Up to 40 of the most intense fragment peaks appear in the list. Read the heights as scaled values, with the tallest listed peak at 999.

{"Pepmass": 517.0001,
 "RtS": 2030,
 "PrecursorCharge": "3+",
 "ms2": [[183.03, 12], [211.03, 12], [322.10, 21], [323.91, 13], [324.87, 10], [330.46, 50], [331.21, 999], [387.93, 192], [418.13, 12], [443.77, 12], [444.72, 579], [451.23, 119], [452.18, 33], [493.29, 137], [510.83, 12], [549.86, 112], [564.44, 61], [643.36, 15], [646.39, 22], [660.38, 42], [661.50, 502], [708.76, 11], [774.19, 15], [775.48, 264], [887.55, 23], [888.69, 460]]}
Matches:
- (+304.21)-EVIELPLK(+304.21), probability 99%
Modified residues: an iTRAQ 8-plex tag on the N-terminus and an iTRAQ 8-plex tag on K8
Molecular formula: C58[13C]14H125N15[15N]2O19
Mass error: +2.4 ppm
Matched intensity: 90%
Bonds covered: 5 of 7
Protein's organism: Saccharomyces cerevisiae
Order not shown by the fragments: E1-I3
Fragment matches: {"451.23": "y1", "564.44": "y2", "661.50": "y3", "331.21": "y3++", "387.93": "y4++", "646.39": "b3", "775.48": "b4", "888.69": "b5", "444.72": "b5++", "493.29": "b6++", "452.18": "y1 isotope"}

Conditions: The sample was obtained from Saccharomyces cerevisiae. Protein cleavage by trypsin. Spectra were acquired by CID fragmentation. Expect fragment mass errors of up to 0.5 m/z.